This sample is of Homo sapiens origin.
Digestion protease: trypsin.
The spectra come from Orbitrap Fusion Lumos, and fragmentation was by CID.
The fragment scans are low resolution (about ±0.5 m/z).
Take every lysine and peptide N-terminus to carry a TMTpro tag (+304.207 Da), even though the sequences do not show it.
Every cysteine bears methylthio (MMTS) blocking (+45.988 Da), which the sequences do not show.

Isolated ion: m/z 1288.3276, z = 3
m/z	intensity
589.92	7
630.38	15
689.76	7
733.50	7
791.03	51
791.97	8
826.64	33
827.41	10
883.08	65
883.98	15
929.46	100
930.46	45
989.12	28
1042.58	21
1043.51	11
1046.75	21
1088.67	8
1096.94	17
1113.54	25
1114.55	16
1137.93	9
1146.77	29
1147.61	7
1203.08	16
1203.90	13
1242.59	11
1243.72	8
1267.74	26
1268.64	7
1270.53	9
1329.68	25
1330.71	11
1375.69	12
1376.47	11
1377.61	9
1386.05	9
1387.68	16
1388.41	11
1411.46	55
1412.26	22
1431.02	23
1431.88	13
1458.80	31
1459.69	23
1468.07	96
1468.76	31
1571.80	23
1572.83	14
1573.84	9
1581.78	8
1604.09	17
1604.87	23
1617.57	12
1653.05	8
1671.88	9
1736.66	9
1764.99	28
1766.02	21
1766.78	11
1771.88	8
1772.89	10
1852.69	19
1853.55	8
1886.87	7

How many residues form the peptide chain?
32 amino acid residues.

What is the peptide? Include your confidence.
SPGKAEAESDALPDDTVIESEALPSDIAAEAR (prob. 0.99)

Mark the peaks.
| m/z | ion |
|---|---|
| 589.92 | b6 2+ |
| 630.38 | y6 |
| 689.76 | b8 2+ |
| 733.50 | b9 2+ |
| 791.03 | b10 2+ |
| 826.64 | b11 2+ |
| 883.08 | b12 2+ |
| 929.46 | y9 |
| 930.46 | y9 isotope |
| 989.12 | b14 2+ |
| 1042.58 | y10 |
| 1043.51 | y10 isotope |
| 1046.75 | b15 2+ |
| 1096.94 | b16 2+ |
| 1113.54 | y11 |
| 1114.55 | y11 isotope |
| 1146.77 | b17 2+ |
| 1203.08 | b18 2+ |
| 1242.59 | y12 |
| 1243.72 | y12 isotope |
| 1267.74 | b19 2+ |
| 1329.68 | y13 |
| 1330.71 | y13 isotope |
| 1375.69 | b21 2+ |
| 1411.46 | b22 2+ |
| 1458.80 | y14 |
| 1459.69 | y14 isotope |
| 1468.07 | b23 2+ |
| 1571.80 | y15 |
| 1572.83 | y15 isotope |
| 1617.57 | b26 2+ |
| 1736.66 | y31 2+ |
| 1764.99 | b12 |
| 1766.02 | b12 isotope |
| 1771.88 | y17 |
| 1772.89 | y17 isotope |
| 1886.87 | y18 |

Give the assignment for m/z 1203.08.
The peak at m/z 1203.08 comes from b18 2+, that is, the first 18 residues (SPGKAEAESDALPDDTVI), charge 2+.

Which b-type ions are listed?
b6, b8, b9, b10, b11, b12, b14, b15, b16, b17, b18, b19, b21, b22, b23 and b26.

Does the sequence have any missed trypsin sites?
1 found, after K4.